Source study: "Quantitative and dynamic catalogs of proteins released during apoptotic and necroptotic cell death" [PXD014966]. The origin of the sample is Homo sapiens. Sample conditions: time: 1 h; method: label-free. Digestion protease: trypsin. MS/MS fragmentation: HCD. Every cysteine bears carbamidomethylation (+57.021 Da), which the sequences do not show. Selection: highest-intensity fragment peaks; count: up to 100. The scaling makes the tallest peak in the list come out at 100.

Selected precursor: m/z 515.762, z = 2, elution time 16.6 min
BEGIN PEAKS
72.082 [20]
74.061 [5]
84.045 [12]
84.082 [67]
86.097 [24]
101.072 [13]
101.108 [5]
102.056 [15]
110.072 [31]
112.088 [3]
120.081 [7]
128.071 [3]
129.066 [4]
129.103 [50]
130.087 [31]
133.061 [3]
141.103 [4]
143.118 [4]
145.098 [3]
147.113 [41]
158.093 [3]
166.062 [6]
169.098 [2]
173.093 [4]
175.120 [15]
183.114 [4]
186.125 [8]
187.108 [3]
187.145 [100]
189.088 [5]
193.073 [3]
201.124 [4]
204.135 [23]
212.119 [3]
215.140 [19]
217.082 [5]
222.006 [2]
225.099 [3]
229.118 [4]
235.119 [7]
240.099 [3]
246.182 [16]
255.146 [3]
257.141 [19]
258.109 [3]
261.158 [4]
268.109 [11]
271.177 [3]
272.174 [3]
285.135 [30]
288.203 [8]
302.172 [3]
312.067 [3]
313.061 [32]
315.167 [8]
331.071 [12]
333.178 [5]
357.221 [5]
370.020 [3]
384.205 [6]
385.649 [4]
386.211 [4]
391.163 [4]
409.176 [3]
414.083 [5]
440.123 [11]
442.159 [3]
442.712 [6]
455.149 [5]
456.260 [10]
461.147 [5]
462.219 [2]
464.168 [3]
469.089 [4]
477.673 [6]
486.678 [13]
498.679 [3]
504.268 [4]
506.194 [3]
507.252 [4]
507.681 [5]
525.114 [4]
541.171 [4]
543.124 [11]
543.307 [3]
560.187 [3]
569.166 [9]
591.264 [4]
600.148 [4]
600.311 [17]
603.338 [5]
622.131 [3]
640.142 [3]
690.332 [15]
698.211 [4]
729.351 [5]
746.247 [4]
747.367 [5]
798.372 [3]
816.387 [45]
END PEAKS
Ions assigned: 187.15: a2; 816.39: y8; 86.10: immonium L/I; 215.14: b2; 600.31: y6; 102.06: immonium E; 175.12: y1; 84.05: immonium E-H2O; 456.26: y4; 74.06: a1; 729.35: y7; 507.25: precursor-NH3 2+; 112.09: immonium R-NH3; 302.17: b3; 255.15: y2-NH3; 272.17: y2; 158.09: y1-NH3; 798.37: y8-H2O
First choice: TISEGSPSPR - 99%
Calculated mass: 1029.5091 Da
Matched intensity: 29%
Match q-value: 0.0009
Source protein: Arylsulfatase B (ARSB, P15848)
Observed mass: 1029.509 Da